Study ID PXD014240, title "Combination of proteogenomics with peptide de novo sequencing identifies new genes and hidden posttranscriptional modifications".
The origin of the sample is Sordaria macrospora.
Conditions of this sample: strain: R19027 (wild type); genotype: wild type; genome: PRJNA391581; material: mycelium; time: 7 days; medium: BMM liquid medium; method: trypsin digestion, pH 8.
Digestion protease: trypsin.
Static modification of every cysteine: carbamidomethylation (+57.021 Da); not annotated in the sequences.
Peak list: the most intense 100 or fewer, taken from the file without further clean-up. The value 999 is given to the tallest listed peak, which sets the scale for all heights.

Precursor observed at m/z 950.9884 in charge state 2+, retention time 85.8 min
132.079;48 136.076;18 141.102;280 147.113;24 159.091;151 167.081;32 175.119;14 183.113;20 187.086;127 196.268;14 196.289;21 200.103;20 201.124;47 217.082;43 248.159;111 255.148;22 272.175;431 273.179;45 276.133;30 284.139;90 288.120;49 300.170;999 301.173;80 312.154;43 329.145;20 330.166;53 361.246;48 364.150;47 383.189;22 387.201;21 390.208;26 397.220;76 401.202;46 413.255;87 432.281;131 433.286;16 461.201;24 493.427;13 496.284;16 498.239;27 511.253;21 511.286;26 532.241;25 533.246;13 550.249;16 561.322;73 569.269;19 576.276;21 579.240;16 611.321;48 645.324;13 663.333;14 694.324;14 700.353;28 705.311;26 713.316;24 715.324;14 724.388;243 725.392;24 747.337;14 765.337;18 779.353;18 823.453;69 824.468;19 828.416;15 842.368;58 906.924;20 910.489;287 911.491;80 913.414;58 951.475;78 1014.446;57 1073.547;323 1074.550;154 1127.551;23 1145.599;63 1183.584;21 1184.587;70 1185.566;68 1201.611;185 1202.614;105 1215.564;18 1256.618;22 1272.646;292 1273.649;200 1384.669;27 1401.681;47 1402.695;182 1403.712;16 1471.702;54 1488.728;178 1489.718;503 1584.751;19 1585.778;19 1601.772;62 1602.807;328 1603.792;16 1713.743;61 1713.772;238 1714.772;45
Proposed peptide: LWLSEAQYSVYEALTK (almost certain, 99%)
Modified residues: none; Theoretical neutral mass: 1899.9618 Da; Error: +0.2 ppm; Explained intensity: 61%; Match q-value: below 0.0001; Source protein: Mitochondrial import inner membrane translocase subunit TIM44 (SMACR_02949, A0A8S9A338); Taxon: Sordaria macrospora; Observed mass: 1899.962 Da; Order not shown by the fragments: L1-W2
What each peak is: immonium Y = 136.08; y1+ = 147.11; immonium W = 159.09; LS-H2O internal = 183.11; AQ internal = 200.10; LS internal = 201.12; SE internal = 217.08; y2+ = 248.16; a2+ = 272.18; a2+ isotope = 273.18; SEA internal = 288.12; b2+ = 300.17; b2+ isotope = 301.17; LSE-H2O internal = 312.15; EAQ internal = 329.15; LSE internal = 330.17; y3+ = 361.25; YEA internal = 364.15; WLS internal = 387.20; LSEA internal = 401.20; b3+ = 413.26; y4+ = 432.28; y4+ isotope = 433.29; y5+ = 561.32; b5-H2O+ = 611.32; y6+ = 724.39; y6+ isotope = 725.39; y7+ = 823.45; b7+ = 828.42; y8+ = 910.49; y8+ isotope = 911.49; y9+ = 1073.55; y9+ isotope = 1074.55; y10-H2O+ = 1183.58; y10-NH3+ = 1184.59; y10+ = 1201.61; y10+ isotope = 1202.61; y11+ = 1272.65; y11+ isotope = 1273.65; y12-NH3+ = 1384.67; y12+ = 1401.68; y13-NH3+ = 1471.70; y13+ = 1488.73